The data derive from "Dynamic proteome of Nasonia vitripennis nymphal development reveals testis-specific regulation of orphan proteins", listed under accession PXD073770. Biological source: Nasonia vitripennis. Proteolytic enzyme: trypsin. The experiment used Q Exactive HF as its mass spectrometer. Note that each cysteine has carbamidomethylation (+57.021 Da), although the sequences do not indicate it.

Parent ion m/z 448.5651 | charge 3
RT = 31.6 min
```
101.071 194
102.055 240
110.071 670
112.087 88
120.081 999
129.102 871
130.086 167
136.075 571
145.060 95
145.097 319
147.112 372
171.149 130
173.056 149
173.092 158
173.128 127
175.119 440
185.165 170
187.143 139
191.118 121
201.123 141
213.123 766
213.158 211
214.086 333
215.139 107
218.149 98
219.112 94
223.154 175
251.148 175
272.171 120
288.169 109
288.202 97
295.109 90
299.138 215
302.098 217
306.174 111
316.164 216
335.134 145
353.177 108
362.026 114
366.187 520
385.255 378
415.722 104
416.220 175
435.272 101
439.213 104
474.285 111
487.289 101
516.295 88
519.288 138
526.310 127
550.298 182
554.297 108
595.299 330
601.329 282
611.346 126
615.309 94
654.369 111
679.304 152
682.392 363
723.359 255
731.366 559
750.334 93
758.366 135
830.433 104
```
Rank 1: DGEIVVPDDRTK
How sure: 0.99
Calculated monoisotopic mass: 1342.6729 Da; Precursor mass error: +0.5 ppm; Intensity explained: 25%; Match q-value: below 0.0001; Observed mass: 1342.673 Da; Order taken from the database: D1-G2, I4-V5, P7-D8, D9-T11
Labelled peaks: {"129.102": "y1-H2O", "731.366": "y6", "366.187": "y6++", "147.112": "y1", "102.055": "E immonium", "302.098": "b3", "130.086": "y1-NH3", "173.056": "b2", "519.288": "y4", "830.433": "y7", "415.722": "y7++", "145.060": "a2", "112.087": "R-NH3 immonium"}